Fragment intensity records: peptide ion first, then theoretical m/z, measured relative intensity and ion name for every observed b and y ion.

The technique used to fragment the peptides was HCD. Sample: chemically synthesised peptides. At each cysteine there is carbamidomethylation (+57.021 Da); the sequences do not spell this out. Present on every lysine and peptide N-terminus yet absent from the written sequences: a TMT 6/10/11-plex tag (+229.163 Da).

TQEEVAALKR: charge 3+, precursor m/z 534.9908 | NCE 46
(175.119 100) y1
(266.692 2) y2(2+)
(331.218 31) b1
(394.271 7) y5(2+)
(443.805 14) y6(2+)
(459.276 43) b2
(508.327 6) y7(2+)
(532.377 7) y2
(572.848 7) y8(2+)
(588.319 73) b3
(636.877 6) y9(2+)
(645.461 7) y3
(716.498 10) y4
(717.362 97) b4
(787.535 22) y5
(816.430 30) b5
(886.604 13) y6
(887.467 26) b6
(958.504 16) b7
(1015.646 13) y7
(1071.588 4) b8
(1144.689 9) y8

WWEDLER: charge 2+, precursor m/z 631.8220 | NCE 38
(175.119 100) y1
(304.162 6) y2
(416.250 33) b1
(417.246 86) y3
(532.273 14) y4
(602.329 13) b2
(661.315 5) y5
(731.371 11) b3
(846.398 55) b4
(847.394 35) y6
(959.482 8) b5
(1088.525 10) b6

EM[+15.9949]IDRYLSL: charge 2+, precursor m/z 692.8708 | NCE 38
(132.102 17) y1
(219.134 61) y2
(332.218 11) y3
(359.213 70) b1
(383.708 2) y6(2+)
(445.734 25) b5(2+)
(506.248 19) b2
(527.265 7) b6(2+)
(583.807 11) b7(2+)
(619.332 19) b3
(627.323 14) b8(2+)
(651.382 100) y5
(734.359 17) b4
(766.409 18) y6
(879.493 19) y7
(1053.524 6) b6
(1166.608 51) b7

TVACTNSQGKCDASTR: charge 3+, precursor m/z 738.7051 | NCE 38
(175.119 25) y1
(276.167 4) y2
(331.218 29) b1
(363.199 4) y3
(430.286 21) b2
(434.236 100) y4
(501.323 25) b3
(549.263 4) y5
(562.290 8) y8(2+)
(661.354 17) b4
(669.835 8) y10(2+)
(709.293 8) y6
(726.857 4) y11(2+)
(753.411 8) b10(2+)
(762.402 8) b5
(777.381 8) y12(2+)
(857.396 12) y13(2+)
(876.445 8) b6
(890.940 58) b12(2+)
(892.914 17) y14(2+)
(926.458 8) b13(2+)
(942.449 17) y15(2+)
(1020.498 21) b15(2+)

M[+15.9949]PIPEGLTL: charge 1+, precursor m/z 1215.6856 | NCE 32
(233.150 5) y2
(377.206 86) b1
(403.255 1) y4
(474.258 18) b2
(532.298 1) y5
(587.342 100) b3
(629.350 95) y6
(742.435 3) y7
(813.438 8) b5
(839.487 22) y8
(870.459 6) b6
(983.543 7) b7
(1084.591 3) b8

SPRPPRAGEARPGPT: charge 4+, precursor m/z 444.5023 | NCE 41
(217.118 55) y2
(274.140 12) y3
(285.682 70) b3(2+)
(307.526 16) b6(3+)
(317.202 100) b1
(334.208 13) b4(2+)
(350.212 4) b8(3+)
(371.193 19) y4
(382.734 1) b5(2+)
(393.226 27) b9(3+)
(416.905 16) b10(3+)
(468.939 3) b11(3+)
(486.936 12) y14(3+)
(501.290 4) b12(3+)
(520.297 4) b13(3+)
(524.814 1) b8(2+)
(527.294 6) y5
(554.797 22) y11(2+)
(570.356 4) b3
(589.336 12) b9(2+)
(598.331 24) y6
(603.323 73) y12(2+)
(624.854 25) b10(2+)
(727.373 3) y7
(784.395 7) y8
(855.432 9) y9

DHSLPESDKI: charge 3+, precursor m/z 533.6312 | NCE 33
(132.102 5) y1
(241.632 6) b2(2+)
(285.148 28) b3(2+)
(341.690 9) b4(2+)
(345.197 5) b1
(390.216 2) b5(2+)
(454.737 5) b6(2+)
(459.261 100) y6(2+)
(482.256 13) b2
(489.360 21) y2
(515.803 3) y7(2+)
(555.767 3) b8(2+)
(569.288 52) b3
(604.387 14) y3
(682.372 69) b4
(691.419 51) y4
(820.461 23) y5
(917.514 45) y6

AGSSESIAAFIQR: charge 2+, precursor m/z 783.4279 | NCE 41
(175.119 87) y1
(301.207 31) b1
(303.178 16) y2
(358.229 18) b2
(416.262 9) y3
(445.261 19) b3
(532.293 15) b4
(563.330 9) y4
(633.328 16) y12(2+)
(634.367 12) y5
(661.335 44) b5
(705.404 14) y6
(748.367 100) b6
(818.488 7) y7
(861.452 36) b7
(905.520 24) y8
(932.489 55) b8
(1003.526 46) b9
(1034.563 6) y9
(1121.595 8) y10
(1150.594 10) b10
(1208.627 5) y11
(1263.678 2) b11
(1265.648 13) y12

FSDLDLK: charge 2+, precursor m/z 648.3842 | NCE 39
(376.276 50) y1
(377.239 40) b1
(464.271 14) b2
(489.360 100) y2
(579.298 97) b3
(604.387 20) y3
(692.382 13) b4
(717.471 48) y4
(807.409 70) b5
(832.498 9) y5
(919.530 22) y6
(920.493 16) b6

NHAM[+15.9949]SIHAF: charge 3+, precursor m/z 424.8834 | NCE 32
(166.086 100) y1
(237.123 28) y2
(241.140 61) b2(2+)
(276.658 30) b3(2+)
(344.213 53) b1
(350.176 49) b4(2+)
(374.182 18) y3
(393.692 73) b5(2+)
(450.234 12) b6(2+)
(481.272 64) b2
(487.266 9) y4
(518.763 19) b7(2+)
(552.309 20) b3
(574.298 14) y5
(786.377 14) b5
(899.461 36) b6

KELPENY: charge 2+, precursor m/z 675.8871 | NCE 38
(182.081 26) y1
(296.124 37) y2
(463.807 37) b4(2+)
(522.219 30) y4
(528.329 100) b5(2+)
(585.350 59) b6(2+)
(587.428 26) b1
(716.471 59) b2
(829.555 33) b3
(1055.650 7) b5

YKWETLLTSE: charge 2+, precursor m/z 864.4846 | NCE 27
(235.092 6) y2
(336.140 6) y3
(393.234 4) b1
(449.224 3) y4
(583.834 21) b5(2+)
(640.376 64) b6(2+)
(696.918 100) b7(2+)
(747.442 88) b8(2+)
(750.491 5) b2
(790.958 23) b9(2+)
(1065.613 7) b4
(1166.661 6) b5
(1279.745 10) b6
(1392.829 7) b7

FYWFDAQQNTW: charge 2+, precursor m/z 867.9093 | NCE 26
(205.097 11) y1
(306.145 25) y2
(377.239 6) b1
(420.188 5) y3
(540.302 17) b2
(548.246 7) y4
(726.381 33) b3
(873.450 37) b4
(988.477 74) b5
(1059.514 62) b6
(1187.572 100) b7
(1315.631 70) b8
(1429.674 33) b9
(1530.721 6) b10